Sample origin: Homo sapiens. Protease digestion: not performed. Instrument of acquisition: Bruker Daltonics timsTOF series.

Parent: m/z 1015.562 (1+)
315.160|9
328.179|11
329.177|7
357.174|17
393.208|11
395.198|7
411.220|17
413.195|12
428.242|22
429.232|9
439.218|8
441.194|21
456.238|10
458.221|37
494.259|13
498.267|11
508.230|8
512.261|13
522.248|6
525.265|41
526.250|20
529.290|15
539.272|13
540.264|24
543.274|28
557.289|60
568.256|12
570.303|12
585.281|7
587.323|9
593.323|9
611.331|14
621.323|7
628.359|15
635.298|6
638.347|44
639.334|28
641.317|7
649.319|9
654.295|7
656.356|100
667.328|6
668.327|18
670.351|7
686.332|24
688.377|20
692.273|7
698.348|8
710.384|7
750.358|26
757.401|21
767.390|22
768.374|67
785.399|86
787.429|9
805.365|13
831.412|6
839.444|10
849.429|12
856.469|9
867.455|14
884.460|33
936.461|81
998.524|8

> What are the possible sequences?
EVVTNLEVL (firm, 99%)

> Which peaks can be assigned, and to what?
315.160 [int. VTN] | 328.179 [b3] | 329.177 [int. TNL] | 357.174 [int. NLE] | 411.220 [b4-H2O] | 428.242 [int. VTNL] | 429.232 [b4] | 456.238 [int. NLEV] | 458.221 [int. TNLE] | 525.265 [b5-H2O] | 526.250 [b5-NH3] | 543.274 [b5] | 570.303 [y5-NH3] | 587.323 [y5] | 628.359 [a6] | 638.347 [b6-H2O] | 639.334 [b6-NH3] | 656.356 [b6] | 670.351 [y6-H2O] | 688.377 [y6] | 757.401 [a7] | 767.390 [b7-H2O] | 768.374 [b7-NH3] | 785.399 [b7] | 787.429 [y7] | 856.469 [a8] | 867.455 [b8-NH3] | 884.460 [b8] | 998.524 [precursor-NH3]

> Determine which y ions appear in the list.
y5, y6 and y7.

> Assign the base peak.
m/z: 656.356 | Ion: b6 | Description: the first 6 residues (EVVTNL), charge 1+

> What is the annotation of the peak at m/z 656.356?
m/z 656.356 is identified as b6, representing the first 6 residues (EVVTNL), charge 1+.